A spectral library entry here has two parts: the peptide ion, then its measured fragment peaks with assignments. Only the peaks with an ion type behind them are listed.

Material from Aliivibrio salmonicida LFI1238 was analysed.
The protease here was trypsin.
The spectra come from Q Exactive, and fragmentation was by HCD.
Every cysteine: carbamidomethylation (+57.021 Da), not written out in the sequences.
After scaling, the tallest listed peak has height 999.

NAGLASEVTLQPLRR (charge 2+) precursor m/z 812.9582
112.0869	105	immonium R-NH3
158.0923	275	a2
169.0605	89	b2-NH3
175.1187	985	y1
186.0872	864	b2
243.1085	999	b3
328.1983	97	a4
339.2023	118	internal LQP
356.1920	292	b4
491.8111	348	y8++
524.3300	430	y4-NH3
541.3546	122	y4
652.3907	126	y5-NH3
720.4190	126	y13++
755.9302	97	y14++
803.9562	288	precursor-H2O++
804.4493	866	precursor-NH3++
804.9484	993	precursor-NH3++ isotope
866.5208	106	y7-NH3
1181.6677	330	y10-NH3
1252.7010	135	y11-NH3
1450.7974	237	b14
Certainty: 0.99

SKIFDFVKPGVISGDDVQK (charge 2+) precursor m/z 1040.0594
147.1126	75	y1
155.0812	45	internal PG
198.1235	54	b2-H2O
216.1340	330	b2
228.1339	48	internal VQ
254.1494	106	internal PGV
257.1605	166	y2-H2O
258.1445	239	y2-NH3
261.1598	52	internal IF
263.1023	80	internal FD
270.1806	79	internal GVI
275.1708	169	y2
311.2073	156	b3-H2O
329.2179	213	b3
367.2336	55	internal PGVI
374.2391	149	y3
375.1137	51	internal SGDD
376.1860	103	internal IFD
410.1703	183	internal FDF
476.2867	123	b4
489.2664	205	y4
509.2395	86	internal FDFV
523.2546	51	internal IFDF
573.3026	53	b5-H2O
591.3137	218	b5
661.3139	84	y6
738.3811	143	b6
748.3455	196	y7
809.4536	83	a7
819.4365	60	b7-H2O
837.4495	299	b7
861.4284	101	y8
965.5458	160	b8
1017.5212	72	y10
1096.5638	84	y11-H2O
1097.5591	89	y11-H2O isotope
1114.5728	999	y11
1224.6581	49	y12-H2O
1242.6681	244	y12
1331.7758	52	b12
1341.7354	122	y13
1488.8040	116	y14
1590.8635	52	b15
1603.8322	73	y15
1705.8792	69	b16
1706.8826	84	b16 isotope
1750.8951	45	y16
1751.9055	65	y16 isotope
1804.9508	65	b17
Certainty: 0.99

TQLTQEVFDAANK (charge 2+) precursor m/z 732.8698
101.0712	61	immonium Q
120.0810	102	immonium F
129.1023	163	y1-H2O
130.0863	50	y1-NH3
147.1127	76	y1
186.0872	39	internal AN
187.0711	21	internal DA
187.1441	28	internal LT-CO
197.1284	22	internal LT-H2O
201.1232	24	internal EV-CO
202.1184	50	a2
212.1028	91	b2-H2O
213.0868	50	b2-NH3
214.1546	19	internal QL-CO
215.1389	66	internal LT
229.1180	17	internal EV
230.1133	999	b2
235.1073	31	internal FD-CO
240.0979	16	internal QE-H2O
242.1494	20	internal QL
244.1289	36	y2-NH3
258.1082	56	internal QE
261.1555	107	y2
263.1023	38	internal FD
325.1866	52	b3-H2O
326.1706	25	b3-NH3
332.1925	69	y3
334.1395	35	internal FDA
343.1971	134	b3
357.1767	25	internal QEV
359.1553	44	internal TQE
362.1708	18	internal VFD
403.2293	130	y4
405.1754	18	internal FDAA
426.2345	29	b4-H2O
444.2452	27	b4
458.2235	16	internal TQEV
472.2397	23	internal LTQE
502.2440	19	y9-H2O++
518.2571	77	y5
665.3243	123	y6
764.3939	73	y7
893.4355	84	y8
1004.4695	39	y9-NH3
1021.4933	41	y9
1122.5416	104	y10
1235.6274	68	y11
Certainty: 0.99

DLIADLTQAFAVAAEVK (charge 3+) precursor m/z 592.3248
129.1024	64	y1-H2O
130.0862	42	y1-NH3
143.1178	57	internal AV-CO
147.1127	92	y1
157.1335	32	internal IA-CO
171.1127	56	internal AV
185.1285	36	internal IA
187.0713	32	internal AD
187.1442	38	internal LT-CO
191.1179	90	internal AF-CO
197.1282	51	internal LT-H2O
201.0869	40	internal AE
201.1234	999	a2
212.1028	33	internal TQ-H2O
215.1391	64	internal LT
219.1129	84	internal AF
229.1183	577	b2
230.1118	65	internal TQ
242.1501	58	internal AVA
246.1812	169	y2
272.1242	105	internal AAE
290.1501	43	internal AFA
300.1555	205	internal IAD
325.1867	38	internal LTQ-H2O
342.2022	152	b3
343.1965	49	internal LTQ
357.2142	67	y3-H2O
371.1925	122	internal VAAE
375.2236	51	y3
389.2180	37	internal AFAV
401.2035	38	internal ADLT
413.2395	64	b4
446.2610	122	y4
517.2984	293	y5
528.2673	68	b5
616.3669	210	y6
641.3493	42	b6
687.4037	276	y7
834.4720	226	y8
905.5096	165	y9
1016.5453	33	y10-NH3
1033.5715	51	y10
1134.6138	57	y11
Certainty: 0.99

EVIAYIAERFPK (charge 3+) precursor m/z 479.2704
102.0553	161	a1
120.0810	175	immonium F
129.1024	219	y1-H2O
130.0863	95	y1-NH3
136.0757	999	immonium Y
147.1127	134	y1
157.1335	276	internal IA-CO
173.0920	38	internal AE-CO
185.1284	246	internal IA
201.0870	45	internal AE
201.1233	686	a2
207.1127	543	internal AY-CO
211.1076	132	b2-H2O
226.1545	53	y2-H2O
229.1183	136	b2
235.1076	339	internal AY
244.1655	162	y2
249.1596	422	internal YI-CO
277.1545	96	internal YI
324.1915	172	b3-H2O
348.1916	142	internal IAY
357.1882	62	internal AER
374.2103	87	y6++
391.2329	36	y3
395.2286	44	b4-H2O
430.7530	254	y7++
470.2724	28	internal IAER
512.2847	291	y8++
547.3351	112	y4
547.8031	450	y9++
604.3457	97	y10++
676.3771	148	y5
729.4025	35	y6-H2O
747.4140	805	y6
860.4983	288	y7
1023.5632	81	y8
1094.5991	47	y9
Certainty: 0.99